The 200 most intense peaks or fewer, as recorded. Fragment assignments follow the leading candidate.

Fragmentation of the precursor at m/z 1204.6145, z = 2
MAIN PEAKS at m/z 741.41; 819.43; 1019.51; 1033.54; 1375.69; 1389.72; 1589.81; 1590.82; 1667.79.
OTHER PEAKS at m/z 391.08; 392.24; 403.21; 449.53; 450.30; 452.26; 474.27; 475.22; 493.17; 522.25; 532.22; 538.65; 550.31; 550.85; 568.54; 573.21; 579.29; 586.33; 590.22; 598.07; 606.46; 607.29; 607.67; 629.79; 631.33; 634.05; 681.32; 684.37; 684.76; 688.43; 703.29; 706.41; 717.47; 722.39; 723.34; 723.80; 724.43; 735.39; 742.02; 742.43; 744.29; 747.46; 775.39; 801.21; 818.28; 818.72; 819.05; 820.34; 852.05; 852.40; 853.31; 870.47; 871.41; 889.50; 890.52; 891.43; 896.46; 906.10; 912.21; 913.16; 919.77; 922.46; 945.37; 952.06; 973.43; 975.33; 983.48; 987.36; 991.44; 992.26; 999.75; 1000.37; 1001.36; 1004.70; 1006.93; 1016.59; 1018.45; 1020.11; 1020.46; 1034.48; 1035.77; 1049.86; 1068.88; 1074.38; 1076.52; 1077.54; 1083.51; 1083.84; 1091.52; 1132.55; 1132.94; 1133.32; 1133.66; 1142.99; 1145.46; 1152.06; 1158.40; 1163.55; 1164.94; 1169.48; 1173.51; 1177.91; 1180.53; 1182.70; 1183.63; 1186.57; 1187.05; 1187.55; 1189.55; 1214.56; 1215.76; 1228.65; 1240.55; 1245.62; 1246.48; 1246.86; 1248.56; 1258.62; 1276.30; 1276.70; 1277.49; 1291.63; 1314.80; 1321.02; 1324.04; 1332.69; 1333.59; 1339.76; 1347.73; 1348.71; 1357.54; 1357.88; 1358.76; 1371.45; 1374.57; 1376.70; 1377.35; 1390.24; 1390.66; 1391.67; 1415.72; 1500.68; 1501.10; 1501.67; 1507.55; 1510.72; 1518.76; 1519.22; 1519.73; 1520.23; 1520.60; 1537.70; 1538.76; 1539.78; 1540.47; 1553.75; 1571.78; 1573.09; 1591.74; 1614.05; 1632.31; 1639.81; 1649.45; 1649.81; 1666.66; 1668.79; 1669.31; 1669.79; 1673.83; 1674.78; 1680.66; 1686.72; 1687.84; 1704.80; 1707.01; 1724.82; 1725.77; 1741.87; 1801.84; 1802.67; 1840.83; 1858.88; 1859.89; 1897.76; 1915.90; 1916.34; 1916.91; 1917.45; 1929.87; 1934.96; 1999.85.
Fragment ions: 474.27 = y4, 684.37 = y6, 741.41 = y7, 870.47 = y8, 1033.54 = y9, 1132.55 = y10, 1245.62 = y11, 1332.69 = y12, 1389.72 = y13, 1518.76 = y14, 1589.81 = y15, 1704.80 = y16, 1801.84 = y17, 1858.88 = y18, 1915.90 = y19, 392.24 = b1, 493.17 = b2, 550.31 = b3, 607.29 = b4, 819.43 = b6, 890.52 = b7, 1019.51 = b8, 1076.52 = b9, 1163.55 = b10, 1276.70 = b11, 1375.69 = b12, 1538.76 = b13, 1667.79 = b14, 1724.82 = b15, 1934.96 = b17, 723.34 = y7-H2O, 724.43 = y7-NH3, 1314.80 = y12-H2O, 1500.68 = y14-H2O, 1571.78 = y15-H2O, 1001.36 = b8-H2O, 1145.46 = b10-H2O, 1258.62 = b11-H2O, 1649.81 = b14-H2O, 991.44 = a8, 1639.81 = a14, 820.34 = b6 13C, 871.41 = y8 13C, 891.43 = b7 13C, 1034.48 = y9 13C, 1077.54 = b9 13C, 1246.48 = y11 13C, 1333.59 = y12 13C, 1376.70 = b12 13C, 1539.78 = b13 13C, 1590.82 = y15 13C, 1668.79 = b14 13C, 1725.77 = b15 13C, 1802.67 = y17 13C, 1859.89 = y18 13C
Putative IDs:
1. [TMTpro]-STGGPDAEGSLVYEGPLALDR (confidence 0.99)
Elemental formula: C98[13C]7H167N25[15N]2O37 | Precursor error: -2.0 ppm | Source protein: glycogen phosphorylase (KY5_5584, A0A291QG66) | Protein positions: 824-844 | Species: Streptomyces formicae

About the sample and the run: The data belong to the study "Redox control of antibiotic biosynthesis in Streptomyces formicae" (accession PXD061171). The sample derives from Streptomyces formicae. Experimental condition: material: whole-cell biomass; medium: SFM agar; time: 5 days growth. Enzyme: trypsin. MS instrument: Orbitrap Eclipse | fragmentation: CID. Expect fragment mass errors of up to 0.5 m/z.